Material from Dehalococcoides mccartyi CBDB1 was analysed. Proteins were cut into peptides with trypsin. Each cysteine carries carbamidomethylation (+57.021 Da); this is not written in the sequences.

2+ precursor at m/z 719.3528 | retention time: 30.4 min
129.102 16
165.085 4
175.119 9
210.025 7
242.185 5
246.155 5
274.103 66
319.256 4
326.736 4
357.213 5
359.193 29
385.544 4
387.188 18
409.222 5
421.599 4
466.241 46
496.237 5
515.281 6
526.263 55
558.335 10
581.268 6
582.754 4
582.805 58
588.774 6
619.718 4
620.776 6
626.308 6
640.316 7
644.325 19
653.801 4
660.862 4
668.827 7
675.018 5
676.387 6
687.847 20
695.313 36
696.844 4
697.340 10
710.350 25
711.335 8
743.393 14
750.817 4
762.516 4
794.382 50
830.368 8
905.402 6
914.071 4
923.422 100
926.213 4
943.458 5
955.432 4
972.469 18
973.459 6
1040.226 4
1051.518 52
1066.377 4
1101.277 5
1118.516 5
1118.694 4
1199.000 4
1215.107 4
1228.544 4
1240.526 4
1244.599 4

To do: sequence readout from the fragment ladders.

The 2+ precursor ion, m/z 719.3528, has neutral mass 1436.691 Da.

The y ladder begins at 19.018 (water plus a proton) and is read from the C-terminus:
y1 175.119: +156.101 = R
y2 246.155: +71.036 = A
y3 409.222: +163.067 = Y
y4 466.241: +57.019 = G
y5 581.268: +115.027 = D
y6 695.313: +114.045 = N
y7 794.382: +99.069 = V
y8 923.422: +129.040 = E
y9 1051.518: +128.096 = K
Difference between MH+ and the last y ion: 386.18 = a gap (residues unknown)

b series, reading in from the N-terminus, initial value a proton (1.007):
b(n) 274.103: +273.096 = tentatively C(+57.02) + L/I, or S + W, order unknown
b(n) 387.188: +113.085 = L/I
b(n) 515.281: +128.093 = K
b(n) 644.325: +129.044 = E
b(n) 743.393: +99.068 = V
b(n) 972.469: +229.076 = tentatively D + N, order unknown

Putting the steps together: [gap 273.096]LKEVNDGYAR. This is not a full sequence. Leu and Ile weigh the same, so both are written L.

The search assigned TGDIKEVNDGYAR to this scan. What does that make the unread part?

273.096 = TGD (calculated 273.096)
Peptide mass: 1436.690 Da (calculated).

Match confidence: very high
Assignments: y1 175.12, internal-IK 242.19, y2 246.16, b3 274.10, internal-DIK 357.21, a4 359.19, b4 387.19, y3 409.22, y4 466.24, b5 515.28, y9^2 526.26, y5 581.27, y10^2 582.81, y11^2 640.32, b6 644.33, y12^2 668.83, y6 695.31, parent-H2O^2 710.35, b7 743.39, y7 794.38, y8 923.42, b9-NH3 955.43, b9 972.47, y9 1051.52